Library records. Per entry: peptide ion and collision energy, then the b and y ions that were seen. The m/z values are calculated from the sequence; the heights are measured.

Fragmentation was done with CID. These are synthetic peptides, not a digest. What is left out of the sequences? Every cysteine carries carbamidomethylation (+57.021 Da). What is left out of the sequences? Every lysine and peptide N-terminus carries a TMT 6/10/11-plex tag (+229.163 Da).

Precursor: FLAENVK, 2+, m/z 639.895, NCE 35
376.276 47 y1
377.239 54 b1
451.779 2 y6++
475.344 16 y2
490.323 43 b2
561.360 48 b3
589.387 100 y3
690.402 42 b4
718.430 39 y4
789.467 67 y5
804.445 28 b5
902.551 59 y6
903.514 50 b6

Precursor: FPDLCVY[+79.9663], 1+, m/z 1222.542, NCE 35
377.239 12 b1
474.291 2 b2
521.147 6 y3
589.318 100 b3
634.231 5 y4
702.402 39 b4
749.258 2 y5
846.310 57 y6
862.433 52 b5
961.501 48 b6

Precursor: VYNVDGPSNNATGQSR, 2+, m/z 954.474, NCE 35
329.239 4 b1
447.231 1 y4
492.302 3 b2
548.279 2 y5
606.345 9 b3
619.316 2 y6
705.413 7 b4
733.359 2 y7
820.440 93 b5
847.402 2 y8
877.462 5 b6
934.434 1 y9
1031.486 4 y10
1061.547 1 b8
1088.508 100 y11
1175.589 1 b9
1203.535 11 y12
1289.632 2 b10
1302.603 4 y13
1360.669 3 b11
1416.646 4 y14
1461.717 2 b12
1579.710 8 y15
1733.829 2 b15

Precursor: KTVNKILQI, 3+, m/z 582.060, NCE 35
294.218 10 b1++
344.742 20 b2++
394.276 30 b3++
451.297 20 b4++
486.329 35 y4
528.853 70 y7++
587.428 5 b1
629.926 25 b5++
686.468 75 b6++
743.010 100 b7++
787.544 5 b3
807.039 25 b8++
843.586 5 y5
957.629 25 y6

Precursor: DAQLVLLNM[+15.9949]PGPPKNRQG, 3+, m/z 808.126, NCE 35
345.197 28 b1
360.199 4 y3
416.234 16 b2
464.780 3 y6++
474.242 9 y4
513.306 23 y7++
541.817 8 y8++
544.293 38 b3
590.343 99 y9++
657.377 63 b4
663.861 13 y10++
720.883 25 y11++
756.445 99 b5
777.425 22 y12++
831.500 3 y5
833.967 14 y13++
869.529 72 b6
883.501 23 y14++
928.553 13 y6
940.043 16 y15++
975.068 5 b14++
982.613 33 b7
1004.072 14 y16++
1025.605 38 y7
1032.090 8 b15++
1039.591 32 y17++
1082.627 15 y8
1096.656 46 b8
1110.140 4 b16++
1179.680 100 y9
1243.692 13 b9
1326.715 4 y10
1397.766 1 b11
1440.758 4 y11
1553.842 1 y12

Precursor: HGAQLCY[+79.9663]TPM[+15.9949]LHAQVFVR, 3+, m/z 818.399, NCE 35
248.147 9 b3++
274.187 2 y2
312.177 7 b4++
360.214 3 y6++
367.229 8 b1
368.719 6 b5++
421.256 15 y3
424.251 2 b2
428.743 23 y7++
448.734 7 b6++
485.285 15 y8++
495.288 13 b3
520.324 18 y4
558.803 5 y9++
570.249 22 b7++
607.329 58 y10++
620.773 29 b8++
623.346 19 b4
648.383 28 y5
657.853 15 y11++
669.299 8 b9++
719.420 75 y6
736.430 33 b5
742.817 47 b10++
779.368 100 y12++
799.359 43 b11++
856.479 43 y7
859.383 12 y13++
867.888 17 b12++
896.461 11 b6
903.407 30 b13++
915.925 9 y14++
967.436 27 b14++
969.563 25 y8
979.954 4 y15++
1015.473 12 y16++
1016.970 26 b15++
1043.984 13 y17++
1090.505 27 b16++
1116.598 8 y9
1139.491 31 b7
1213.651 27 y10
1240.538 24 b8
1314.699 5 y11
1484.626 3 b10
1557.728 2 y12

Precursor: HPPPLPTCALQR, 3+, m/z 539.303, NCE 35
175.119 4 y1
232.645 3 b2++
281.171 10 b3++
303.178 3 y2
324.168 1 y5++
329.697 3 b4++
367.229 67 b1
386.239 57 b5++
416.262 5 y3
423.219 83 y7++
434.766 3 b6++
464.282 8 b2
479.761 2 y8++
485.290 7 b7++
487.299 7 y4
528.287 10 y9++
561.335 3 b3
565.305 2 b8++
576.813 10 y10++
600.823 5 b9++
625.340 100 y11++
647.329 12 y5
657.366 9 b10++
658.387 4 b4
721.395 16 b11++
748.377 9 y6
771.471 45 b5
845.430 57 y7
958.514 2 y8
1055.567 3 y9

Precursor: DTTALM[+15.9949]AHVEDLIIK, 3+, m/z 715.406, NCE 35
345.197 5 b1
376.276 50 y1
489.360 100 y2
529.837 55 y7++
543.776 45 b8++
547.292 8 b3
593.310 62 b9++
598.366 12 y8++
602.444 52 y3
618.330 10 b4
657.832 25 b10++
707.402 5 y10++
731.414 15 b5
763.944 2 y11++
771.887 95 b12++
828.429 67 b13++
830.555 32 y5
878.449 15 b6
884.971 10 b14++
949.486 27 b7
959.597 60 y6
1058.666 22 y7

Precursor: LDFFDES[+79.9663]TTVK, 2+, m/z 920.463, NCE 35
343.254 14 b1
376.276 62 y1
458.281 44 b2
475.344 12 y2
487.244 3 y6++
544.757 6 y7++
576.392 14 y3
605.350 16 b3
618.292 4 y8++
677.440 31 y4
691.826 19 y9++
749.339 7 y10++
752.418 16 b4
844.438 16 y5
867.445 100 b5
973.480 10 y6
996.488 18 b6
1088.507 7 y7
1163.486 13 b7
1235.576 3 y8
1365.581 5 b9
1382.644 11 y9
1464.650 8 b10
1497.671 6 y10